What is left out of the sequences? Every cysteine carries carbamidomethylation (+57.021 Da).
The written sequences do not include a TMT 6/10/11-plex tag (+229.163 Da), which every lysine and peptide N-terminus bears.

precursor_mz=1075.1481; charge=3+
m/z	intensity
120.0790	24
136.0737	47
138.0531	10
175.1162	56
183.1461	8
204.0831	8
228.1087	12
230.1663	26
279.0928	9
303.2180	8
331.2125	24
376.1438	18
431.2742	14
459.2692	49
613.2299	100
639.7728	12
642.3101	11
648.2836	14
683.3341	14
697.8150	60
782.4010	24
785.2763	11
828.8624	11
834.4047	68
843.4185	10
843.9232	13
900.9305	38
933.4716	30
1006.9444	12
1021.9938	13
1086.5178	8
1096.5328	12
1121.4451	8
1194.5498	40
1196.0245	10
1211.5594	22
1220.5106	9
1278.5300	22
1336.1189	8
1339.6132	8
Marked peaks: y1 +R at 175.1162, y4 +CYD at 613.2299, y6 +GD at 785.2763, y11^2 at 648.2836, y12^2 +V at 697.8150, y14^2 +FD at 828.8624, y17^2 +QVE at 1006.9444, b1 +T at 331.2125, b2 +Q at 459.2692, b5 +PYD at 834.4047, b6 +V at 933.4716, b7 +Y at 1096.5328, b8 +D at 1211.5594, b9 +Q at 1339.6132, y11-NH3 at 1278.5300, y11-NH3^2 at 639.7728, a1 at 303.2180, a2 at 431.2742, YD internal at 279.0928, PYD internal at 376.1438, imm. F at 120.0790, imm. Y at 136.0737, tag ion at 230.1663
Rank 1: TQPYDVYDQVEFDVPIGSRGDCYDR
Est. probability: 0.99
PTMs: only the fixed ones
Molecular formula: C138[13C]4H208N35[15N]O48S
Calculated monoisotopic mass: 3222.4767 Da
Error: -16.8 ppm
Matched intensity: 73%
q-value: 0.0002
Protein match: NADH dehydrogenase [ubiquinone] iron-sulfur protein 2, mitochondrial (Ndufs2, Q91WD5)
Observed mass: 3222.422 Da
Order taken from the database: P3-D5, V10-E11, F12-D13, P15-R19, G20-D21, C22-D24

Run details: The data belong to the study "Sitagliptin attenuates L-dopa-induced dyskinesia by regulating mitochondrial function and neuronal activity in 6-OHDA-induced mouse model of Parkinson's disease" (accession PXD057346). Origin (species): Mus musculus. Striatal proteins digested on S-Trap with trypsin/LysC, TMT 11-plex labelled, pooled, high-pH reversed-phase fractionated into 24 fractions; nanoLC on C18 with Orbitrap Exploris 240 plus FAIMS Pro (CV -45/-60), HCD MS/MS. Enzyme: trypsin. Precursors were fragmented using HCD; instrument: Orbitrap Exploris 240.